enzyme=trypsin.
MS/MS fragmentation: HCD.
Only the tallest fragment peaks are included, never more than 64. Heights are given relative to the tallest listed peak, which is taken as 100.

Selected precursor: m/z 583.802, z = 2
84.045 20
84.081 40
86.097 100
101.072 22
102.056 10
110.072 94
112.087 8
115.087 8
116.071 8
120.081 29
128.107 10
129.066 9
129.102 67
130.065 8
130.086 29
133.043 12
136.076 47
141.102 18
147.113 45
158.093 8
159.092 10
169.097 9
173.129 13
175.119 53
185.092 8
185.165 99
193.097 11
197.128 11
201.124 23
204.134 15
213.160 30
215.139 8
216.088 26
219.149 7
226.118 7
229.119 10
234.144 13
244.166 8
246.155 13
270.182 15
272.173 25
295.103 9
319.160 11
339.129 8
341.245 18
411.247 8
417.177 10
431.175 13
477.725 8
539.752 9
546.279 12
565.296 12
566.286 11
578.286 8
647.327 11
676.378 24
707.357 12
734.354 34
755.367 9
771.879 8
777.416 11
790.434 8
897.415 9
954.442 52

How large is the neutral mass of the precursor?
1165.589 Da; that is (m/z − 1.00728) times 2.

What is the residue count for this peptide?
10 amino acid residues.

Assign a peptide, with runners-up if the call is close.
LVGYSTFSHR
Posterior probability: 99%
Runners-up: none

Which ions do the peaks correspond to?
86.097 is immonium L/I, 110.072 is immonium H, 112.087 is immonium R-17, 120.081 is immonium F, 136.076 is immonium Y, 158.093 is y1-17, 175.119 is y1, 185.165 is a2, 213.160 is b2, 270.182 is b3, 477.725 is y8(2+), 546.279 is y4, 647.327 is y5, 734.354 is y6, 897.415 is y7, 954.442 is y8